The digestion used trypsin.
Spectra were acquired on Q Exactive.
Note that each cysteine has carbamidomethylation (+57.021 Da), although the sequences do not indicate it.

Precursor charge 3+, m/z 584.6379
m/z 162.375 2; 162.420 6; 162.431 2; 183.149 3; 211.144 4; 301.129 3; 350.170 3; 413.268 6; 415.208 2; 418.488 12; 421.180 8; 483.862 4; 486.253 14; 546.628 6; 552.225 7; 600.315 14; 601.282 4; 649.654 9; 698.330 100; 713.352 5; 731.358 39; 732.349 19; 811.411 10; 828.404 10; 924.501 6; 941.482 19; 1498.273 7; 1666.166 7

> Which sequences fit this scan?
YHSVLMPLIPDAHMK
Confidence: 0.99
Lower-ranked matches: none in contention

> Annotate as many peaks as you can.
ion	m/z
y6	698.330
b6	731.358
b8	941.482
b5	600.315
y4	486.253
b7	828.404
y7	811.411
PDAH internal	421.180
PDAHM internal	552.225
y8	924.501
b6-H2O	713.352
PL internal	211.144
y5	601.282
b2	301.129
PL-CO internal	183.149
y3	415.208